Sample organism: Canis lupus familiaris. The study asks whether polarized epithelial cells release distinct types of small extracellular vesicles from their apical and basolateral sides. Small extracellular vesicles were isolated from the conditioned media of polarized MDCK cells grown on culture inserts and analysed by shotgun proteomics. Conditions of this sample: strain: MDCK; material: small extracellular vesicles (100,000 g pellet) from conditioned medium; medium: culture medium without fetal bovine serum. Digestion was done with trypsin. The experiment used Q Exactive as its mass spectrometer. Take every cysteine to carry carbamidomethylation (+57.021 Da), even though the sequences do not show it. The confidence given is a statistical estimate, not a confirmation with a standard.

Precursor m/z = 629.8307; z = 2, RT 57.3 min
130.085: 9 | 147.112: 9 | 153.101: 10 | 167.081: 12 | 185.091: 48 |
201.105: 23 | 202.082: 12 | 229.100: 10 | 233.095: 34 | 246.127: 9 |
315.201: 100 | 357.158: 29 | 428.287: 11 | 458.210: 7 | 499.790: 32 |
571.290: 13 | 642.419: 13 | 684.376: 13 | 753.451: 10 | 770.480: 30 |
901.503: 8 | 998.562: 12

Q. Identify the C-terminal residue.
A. The residue is lysine (K).

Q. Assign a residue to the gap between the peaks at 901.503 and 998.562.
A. Here the gap is 97.059, a match for proline (P) with its residue mass of 97.053.

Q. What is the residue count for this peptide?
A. Length: 11 residues.

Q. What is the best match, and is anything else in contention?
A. EMPMQTLIPAK
ID confidence: 0.99

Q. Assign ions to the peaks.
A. {"130.085": "y1-NH3", "147.112": "y1", "201.105": "int. MP-CO", "229.100": "int. MP", "233.095": "a2", "315.201": "y3", "357.158": "int. PMQ", "428.287": "y4", "499.790": "y9 2+", "571.290": "int. PMQTL", "642.419": "y6", "684.376": "int. PMQTLI", "753.451": "y7-NH3", "770.480": "y7", "901.503": "y8", "998.562": "y9"}

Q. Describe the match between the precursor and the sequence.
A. Against the calculated m/z of 629.8303, the error is +0.6 ppm.

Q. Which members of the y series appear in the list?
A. y1, y3, y4, y6, y7, y8 and y9.

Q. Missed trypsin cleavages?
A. No missed cleavages.

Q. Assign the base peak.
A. m/z 315.201 is due to y3, that is, the last 3 residues (PAK), charge 1+.